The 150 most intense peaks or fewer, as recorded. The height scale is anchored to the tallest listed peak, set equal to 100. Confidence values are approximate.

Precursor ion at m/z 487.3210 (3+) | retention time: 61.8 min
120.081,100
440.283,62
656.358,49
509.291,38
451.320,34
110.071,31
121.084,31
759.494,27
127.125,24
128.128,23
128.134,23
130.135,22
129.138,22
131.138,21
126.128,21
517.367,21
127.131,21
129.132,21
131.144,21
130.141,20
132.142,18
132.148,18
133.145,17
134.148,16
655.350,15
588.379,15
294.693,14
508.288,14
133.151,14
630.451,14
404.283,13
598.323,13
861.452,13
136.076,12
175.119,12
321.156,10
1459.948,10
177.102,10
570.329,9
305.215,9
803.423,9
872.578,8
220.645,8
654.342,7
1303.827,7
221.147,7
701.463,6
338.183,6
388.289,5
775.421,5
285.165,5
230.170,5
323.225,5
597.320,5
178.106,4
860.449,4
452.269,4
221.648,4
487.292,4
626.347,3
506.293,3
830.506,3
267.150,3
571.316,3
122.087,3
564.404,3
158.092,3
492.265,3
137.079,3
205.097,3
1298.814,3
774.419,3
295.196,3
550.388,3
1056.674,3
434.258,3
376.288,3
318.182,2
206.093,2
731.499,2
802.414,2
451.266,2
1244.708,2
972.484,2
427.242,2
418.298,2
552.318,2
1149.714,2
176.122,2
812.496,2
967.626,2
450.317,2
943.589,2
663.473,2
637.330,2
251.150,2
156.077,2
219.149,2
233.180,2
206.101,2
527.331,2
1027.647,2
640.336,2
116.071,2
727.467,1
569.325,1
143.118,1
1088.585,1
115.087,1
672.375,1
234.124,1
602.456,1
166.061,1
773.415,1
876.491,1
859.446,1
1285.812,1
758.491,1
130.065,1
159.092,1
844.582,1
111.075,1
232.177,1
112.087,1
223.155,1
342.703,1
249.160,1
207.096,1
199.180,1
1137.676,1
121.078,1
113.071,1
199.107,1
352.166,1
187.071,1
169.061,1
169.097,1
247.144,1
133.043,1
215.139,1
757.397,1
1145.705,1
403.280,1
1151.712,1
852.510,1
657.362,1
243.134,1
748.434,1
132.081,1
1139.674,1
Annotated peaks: 451.320 is y1 +K(+304.21); 588.379 is y2 +H; 294.693 is y2++; 701.463 is y3 +L; 830.506 is y4 +E; 943.589 is y5 +I; 1056.674 is y6 +L; 404.283 is b1 +(+304.21)-V; 517.367 is b2 +L; 630.451 is b3 +I; 759.494 is b4 +E; 872.578 is b5 +L; 812.496 is y4-H2O; 376.288 is a1; 602.456 is a3; 731.499 is a4; 844.582 is a5; 1459.948 is precursor; 110.071 is imm H; 305.215 is intact tag; 126.128 is reporter ion; 127.125 is reporter ion; 127.131 is reporter ion; 128.128 is reporter ion; 128.134 is reporter ion; 129.132 is reporter ion; 129.138 is reporter ion; 130.135 is reporter ion; 130.141 is reporter ion; 131.138 is reporter ion; 131.144 is reporter ion; 132.142 is reporter ion; 132.148 is reporter ion; 133.145 is reporter ion; 133.151 is reporter ion; 134.148 is reporter ion; 111.075 is imm H 13C; 295.196 is y2++ 13C
Best match: (+304.21)-VLIELHK(+304.21)
Match probability: 99%
PTMs: a TMTpro tag on the N-terminus and a TMTpro tag on K7; Molecular formula: C56[13C]14H120N12[15N]4O16; Explained intensity: 47%; Protein: Cdc42-interacting protein 4 (Trip10, P97531); Position in protein: 267-273; Organism: Rattus norvegicus; Observed mass: 1458.941 Da; Residues whose order the peaks leave open: none
Probably mixed in: (+304.21)-YEGFFGLYR, charge 3, m/z 485.92; its peaks: 175.119 is y1; 338.183 is y2; 451.266 is y3; 508.288 is y4; 597.320 is b2; 654.342 is b3; 859.446 is y7

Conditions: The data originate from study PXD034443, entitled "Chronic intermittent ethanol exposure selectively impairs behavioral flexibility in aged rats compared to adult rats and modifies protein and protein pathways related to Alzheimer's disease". Origin (species): Rattus norvegicus. Sample conditions: material: hippocampus; time: young adult (8 weeks old at start); tmt mix: ethanol gavage and water gavage rats; fraction: 15. Digest: trypsin. MS used: Q Exactive HF.